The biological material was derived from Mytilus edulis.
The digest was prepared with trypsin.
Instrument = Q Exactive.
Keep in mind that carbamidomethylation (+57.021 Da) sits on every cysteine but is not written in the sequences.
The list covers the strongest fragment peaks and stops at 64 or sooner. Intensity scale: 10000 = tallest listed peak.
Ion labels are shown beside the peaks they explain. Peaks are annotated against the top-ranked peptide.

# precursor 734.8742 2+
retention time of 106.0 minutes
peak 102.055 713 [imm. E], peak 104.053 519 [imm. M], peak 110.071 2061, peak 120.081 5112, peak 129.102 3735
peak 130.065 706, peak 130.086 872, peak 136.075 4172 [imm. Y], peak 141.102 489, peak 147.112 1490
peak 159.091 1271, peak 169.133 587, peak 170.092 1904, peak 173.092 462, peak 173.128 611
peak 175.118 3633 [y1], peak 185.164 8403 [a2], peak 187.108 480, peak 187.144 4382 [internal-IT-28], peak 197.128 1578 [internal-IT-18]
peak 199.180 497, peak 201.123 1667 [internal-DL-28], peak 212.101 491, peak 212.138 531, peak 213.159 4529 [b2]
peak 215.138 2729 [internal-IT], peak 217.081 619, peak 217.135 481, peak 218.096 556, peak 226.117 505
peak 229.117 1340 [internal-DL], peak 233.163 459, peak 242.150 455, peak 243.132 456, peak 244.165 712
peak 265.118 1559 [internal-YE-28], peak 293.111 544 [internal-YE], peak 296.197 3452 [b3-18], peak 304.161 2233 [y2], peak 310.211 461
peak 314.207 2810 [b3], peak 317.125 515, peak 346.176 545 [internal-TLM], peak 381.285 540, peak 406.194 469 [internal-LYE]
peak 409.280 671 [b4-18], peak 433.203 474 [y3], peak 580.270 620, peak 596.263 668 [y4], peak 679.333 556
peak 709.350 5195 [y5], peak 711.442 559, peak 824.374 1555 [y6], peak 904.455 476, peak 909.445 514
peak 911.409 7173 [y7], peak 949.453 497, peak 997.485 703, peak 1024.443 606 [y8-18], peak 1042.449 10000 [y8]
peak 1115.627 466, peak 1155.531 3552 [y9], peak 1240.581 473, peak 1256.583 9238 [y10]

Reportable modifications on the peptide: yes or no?
Nope.

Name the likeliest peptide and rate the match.
VITLMSDLYEER (99%)

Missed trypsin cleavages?
No missed cleavages.